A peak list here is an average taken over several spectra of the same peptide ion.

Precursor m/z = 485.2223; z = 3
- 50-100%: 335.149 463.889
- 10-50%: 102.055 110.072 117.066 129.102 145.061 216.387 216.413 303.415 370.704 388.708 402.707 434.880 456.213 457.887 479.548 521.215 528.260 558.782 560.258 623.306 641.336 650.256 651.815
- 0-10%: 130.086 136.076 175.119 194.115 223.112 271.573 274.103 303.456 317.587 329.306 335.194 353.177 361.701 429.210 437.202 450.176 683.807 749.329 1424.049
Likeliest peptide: SGEM(ox)RKVEADC(cam)R, secure, 99%
Modifications: oxidation on M4 and carbamidomethylation on C11
Molecular formula: C55H96N20O22S2
Calculated mass: 1452.6449 Da
Share of listed intensity explained: 61%
Source protein: Large ribosomal subunit protein uL2 (rplB, P60422)
Taxon: Escherichia coli
Fragment matches: 175.119: y1+; 335.149: y2+; 450.176: y3+; 521.215: y4+; 650.256: y5+; 749.329: y6+; 437.202: y10+++; 683.807: y11++; 456.213: y11+++; 145.061: b2+; 274.103: b3+; 402.707: b7++; 560.258: b10++; 651.815: y11-CH4SO++; 641.336: b6-CH4SO+; 117.066: a2+; 463.889: p-CH4SO+++; 479.548: p-NH3+++; 102.055: immonium E

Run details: This one is from Escherichia coli. Fragment ions were generated by HCD.